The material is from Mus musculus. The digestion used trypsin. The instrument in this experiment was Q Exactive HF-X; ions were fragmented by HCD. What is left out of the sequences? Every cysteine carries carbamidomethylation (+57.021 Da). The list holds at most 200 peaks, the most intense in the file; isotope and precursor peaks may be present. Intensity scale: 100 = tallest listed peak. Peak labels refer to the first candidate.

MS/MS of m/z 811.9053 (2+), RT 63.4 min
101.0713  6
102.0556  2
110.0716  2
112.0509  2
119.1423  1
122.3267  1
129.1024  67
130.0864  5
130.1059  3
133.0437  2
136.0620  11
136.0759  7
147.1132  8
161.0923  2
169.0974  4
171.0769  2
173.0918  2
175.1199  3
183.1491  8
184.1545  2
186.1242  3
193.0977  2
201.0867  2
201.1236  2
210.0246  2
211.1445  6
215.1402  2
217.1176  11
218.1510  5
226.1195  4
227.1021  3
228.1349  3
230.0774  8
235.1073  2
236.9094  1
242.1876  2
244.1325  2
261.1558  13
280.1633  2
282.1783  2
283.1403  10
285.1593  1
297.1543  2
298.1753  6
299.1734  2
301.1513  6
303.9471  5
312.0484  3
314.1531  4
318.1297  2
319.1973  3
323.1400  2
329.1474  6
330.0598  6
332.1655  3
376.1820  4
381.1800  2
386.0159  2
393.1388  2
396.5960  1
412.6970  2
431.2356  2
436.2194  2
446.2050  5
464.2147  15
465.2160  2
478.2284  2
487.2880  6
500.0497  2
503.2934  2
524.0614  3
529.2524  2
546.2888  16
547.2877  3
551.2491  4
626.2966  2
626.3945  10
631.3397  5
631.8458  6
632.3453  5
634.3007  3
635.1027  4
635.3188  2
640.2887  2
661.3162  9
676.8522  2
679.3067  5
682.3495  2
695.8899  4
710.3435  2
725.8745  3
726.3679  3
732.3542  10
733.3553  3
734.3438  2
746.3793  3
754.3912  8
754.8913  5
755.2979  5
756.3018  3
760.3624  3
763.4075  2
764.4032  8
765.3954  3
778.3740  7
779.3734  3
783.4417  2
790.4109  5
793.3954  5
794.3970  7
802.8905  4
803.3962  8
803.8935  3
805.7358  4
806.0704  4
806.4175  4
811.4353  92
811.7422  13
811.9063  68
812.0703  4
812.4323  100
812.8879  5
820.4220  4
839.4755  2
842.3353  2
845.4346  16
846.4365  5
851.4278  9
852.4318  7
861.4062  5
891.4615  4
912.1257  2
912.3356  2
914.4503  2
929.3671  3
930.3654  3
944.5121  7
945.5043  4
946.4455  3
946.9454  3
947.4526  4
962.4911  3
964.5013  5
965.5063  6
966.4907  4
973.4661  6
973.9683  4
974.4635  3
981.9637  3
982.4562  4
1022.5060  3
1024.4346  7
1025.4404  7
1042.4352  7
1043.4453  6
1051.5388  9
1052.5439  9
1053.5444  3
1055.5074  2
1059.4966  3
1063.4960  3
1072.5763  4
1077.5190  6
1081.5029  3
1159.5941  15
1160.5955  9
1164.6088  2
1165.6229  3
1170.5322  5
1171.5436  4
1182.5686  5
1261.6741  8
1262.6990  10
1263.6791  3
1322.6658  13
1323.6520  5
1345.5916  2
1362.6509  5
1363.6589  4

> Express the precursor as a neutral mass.
Result 1621.796 Da; calc: (m/z − 1.00728) × 2.

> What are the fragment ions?
parent^2: 811.9063
y1-18: 129.1024
y8: 845.4346
y5: 546.2888
y11: 1159.5941
b4: 464.2147
y2: 261.1558
y12: 1322.6658
b3-18: 283.1403
y7: 732.3542
y11 13C: 1160.5955
y6: 661.3162
parent-17^2: 803.3962
y1: 147.1132
y14^2: 754.3912
Imm-Y: 136.0759
y9: 944.5121
b7: 778.3740
b10: 1077.5190
b3: 301.1513
Imm-Q: 101.0713
b4-18: 446.2050
b13: 1362.6509
y1-17: 130.0864
y8 13C: 846.4365
y14^2 13C: 754.8913
b6: 679.3067
y10: 1072.5763
y3: 376.1820
parent-18^2: 802.8905
b5: 551.2491
b8: 891.4615
b13 13C: 1363.6589
y13^2: 725.8745
b7-18: 760.3624
y7 13C: 733.3553
y1-18 13C: 130.1059
parent-17^2 13C: 803.8935
b9: 962.4911
b7 13C: 779.3734
y5 13C: 547.2877
b10-18: 1059.4966
a4: 436.2194
y2-17: 244.1325
internal YSQV: 478.2284
b7-17^2: 381.1800
b4 13C: 465.2160
y5-17: 529.2524

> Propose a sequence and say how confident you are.
DGKYSQVLAN(deam)GLDNK (99%)

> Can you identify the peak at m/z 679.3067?
The ion observed at m/z 679.3067 is b6. It represents the first 6 residues (DGKYSQ), charge 1+.

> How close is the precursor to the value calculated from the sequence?
The error is +0.8 ppm, given a calculated m/z of 811.9047.